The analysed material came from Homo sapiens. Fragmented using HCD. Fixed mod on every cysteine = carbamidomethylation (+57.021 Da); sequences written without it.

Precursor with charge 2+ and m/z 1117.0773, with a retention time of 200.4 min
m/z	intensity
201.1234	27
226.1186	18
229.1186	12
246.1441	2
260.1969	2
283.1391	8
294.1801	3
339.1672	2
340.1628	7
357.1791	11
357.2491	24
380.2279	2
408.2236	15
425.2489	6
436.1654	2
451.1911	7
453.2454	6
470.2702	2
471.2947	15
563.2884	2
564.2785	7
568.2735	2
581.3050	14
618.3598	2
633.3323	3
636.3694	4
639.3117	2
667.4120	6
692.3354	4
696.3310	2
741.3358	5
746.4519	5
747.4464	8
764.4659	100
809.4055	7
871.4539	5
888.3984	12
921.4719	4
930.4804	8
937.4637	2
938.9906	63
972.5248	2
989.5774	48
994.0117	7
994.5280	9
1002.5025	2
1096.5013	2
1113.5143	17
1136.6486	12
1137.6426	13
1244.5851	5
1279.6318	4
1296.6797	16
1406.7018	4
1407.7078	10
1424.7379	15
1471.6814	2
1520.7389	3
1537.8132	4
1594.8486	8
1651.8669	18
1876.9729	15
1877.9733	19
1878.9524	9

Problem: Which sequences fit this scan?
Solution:
1) DIQPQGGLQCFPQPPVNPLK (almost certain)

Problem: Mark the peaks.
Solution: y2 = 260.1969 | y3 = 357.2491 | y4 = 471.2947 | y6 = 667.4120 | y7 = 764.4659 | y9 = 989.5774 | y10 = 1136.6486 | y11 = 1296.6797 | y12 = 1424.7379 | y13 = 1537.8132 | y14 = 1594.8486 | y15 = 1651.8669 | y17 = 1876.9729 | y17^2 = 938.9906 | b2 = 229.1186 | b3 = 357.1791 | b6 = 639.3117 | b7 = 696.3310 | b8 = 809.4055 | b9 = 937.4637 | b11 = 1244.5851 | y7-NH3 = 747.4464 | y12-NH3 = 1407.7078 | y17-NH3^2 = 930.4804 | b3-H2O = 339.1672 | b5-H2O = 564.2785 | a2 = 201.1234 | internal-QP = 226.1186 | internal-PQG = 283.1391 | internal-PPV = 294.1801 | internal-PQGG = 340.1628 | internal-PPVN = 408.2236 | internal-QCF = 436.1654 | internal-PQGGL = 453.2454 | internal-PQGGLQ = 581.3050 | internal-PPVNPL = 618.3598 | internal-PQPPVN = 633.3323 | y10 M+1 = 1137.6426 | y17 M+1 = 1877.9733

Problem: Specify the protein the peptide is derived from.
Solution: Integrin alpha-IIb (ITGA2B, P08514), residues 848 to 867.

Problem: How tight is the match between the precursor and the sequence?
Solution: Calculated m/z: 1117.0753; error: +1.8 ppm.

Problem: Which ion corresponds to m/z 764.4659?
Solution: The ion y7 accounts for m/z 764.4659: the last 7 residues (PPVNPLK), charge 1+.